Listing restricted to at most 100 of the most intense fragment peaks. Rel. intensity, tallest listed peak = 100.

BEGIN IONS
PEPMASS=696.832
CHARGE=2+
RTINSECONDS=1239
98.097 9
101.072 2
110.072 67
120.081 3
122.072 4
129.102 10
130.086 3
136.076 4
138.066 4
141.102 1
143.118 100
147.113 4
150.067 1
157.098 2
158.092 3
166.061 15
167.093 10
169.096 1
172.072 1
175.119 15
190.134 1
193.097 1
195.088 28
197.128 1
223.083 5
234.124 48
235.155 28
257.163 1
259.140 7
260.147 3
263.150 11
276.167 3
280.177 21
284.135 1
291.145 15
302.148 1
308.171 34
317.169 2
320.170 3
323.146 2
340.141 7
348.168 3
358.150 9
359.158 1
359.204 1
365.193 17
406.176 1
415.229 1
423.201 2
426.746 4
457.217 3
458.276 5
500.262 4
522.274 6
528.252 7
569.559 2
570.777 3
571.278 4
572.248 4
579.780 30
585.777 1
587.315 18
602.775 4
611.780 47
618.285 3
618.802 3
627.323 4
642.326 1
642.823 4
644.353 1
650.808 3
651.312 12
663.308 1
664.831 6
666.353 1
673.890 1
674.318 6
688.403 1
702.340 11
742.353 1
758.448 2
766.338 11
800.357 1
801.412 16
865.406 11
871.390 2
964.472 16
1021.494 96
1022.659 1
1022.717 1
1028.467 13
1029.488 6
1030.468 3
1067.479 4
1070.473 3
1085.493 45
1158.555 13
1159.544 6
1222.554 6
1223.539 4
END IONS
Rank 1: (+57.02)-IHGYVDEVM(+15.99)TR
Match confidence: 80%
Neutral mass: 1391.649 Da
Peak annotations: 175.119 [y(1)]; 276.167 [y(2)]; 423.201 [y(3)]; 522.274 [y(4)]; 651.312 [y(5)]; 766.338 [y(6)]; 865.406 [y(7)]; 1028.467 [y(8)]; 1085.493 [y(9)]; 1222.554 [y(10)]; 611.780 [y(10) 2+]; 308.171 [b(2)]; 365.193 [b(3)]; 528.252 [b(4)]; 627.323 [b(5)]; 742.353 [b(6)]; 871.390 [b(7)]; 158.092 [y(1)-NH3]; 259.140 [y(2)-NH3]; 359.204 [y(3)-CH4SO]; 406.176 [y(3)-NH3]; 587.315 [y(5)-CH4SO]; 702.340 [y(6)-CH4SO]; 801.412 [y(7)-CH4SO]; 964.472 [y(8)-CH4SO]; 1021.494 [y(9)-CH4SO]; 1067.479 [y(9)-H2O]; 1158.555 [y(10)-CH4SO]; 579.780 [y(10)-CH4SO 2+]; 602.775 [y(10)-H2O 2+]; 143.118 [a(1)]; 280.177 [a(2)]; 500.262 [a(4)]; 664.831 [precursor-CH4SO 2+]; 167.093 [internal-HG-CO]; 195.088 [internal-HG]; 358.150 [internal-HGY]; 457.217 [internal-HGYV]; 110.072 [imm. H]; 136.076 [imm. Y]

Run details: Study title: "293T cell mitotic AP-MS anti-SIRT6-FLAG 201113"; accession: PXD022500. Species sampled: Homo sapiens. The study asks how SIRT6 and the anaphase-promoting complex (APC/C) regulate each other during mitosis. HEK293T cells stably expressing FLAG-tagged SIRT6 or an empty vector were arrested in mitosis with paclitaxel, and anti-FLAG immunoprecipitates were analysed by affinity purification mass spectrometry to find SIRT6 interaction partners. Sample details: strain: HEK293T; material: cells; treatment: paclitaxel (mitotic arrest); time: mitosis; medium: DMEM with 10% fetal bovine serum; extract: anti-FLAG immunoprecipitation, in-gel digest. The proteins had been digested by trypsin. For these measurements the instrument was Q Exactive HF and fragmentation was done by HCD.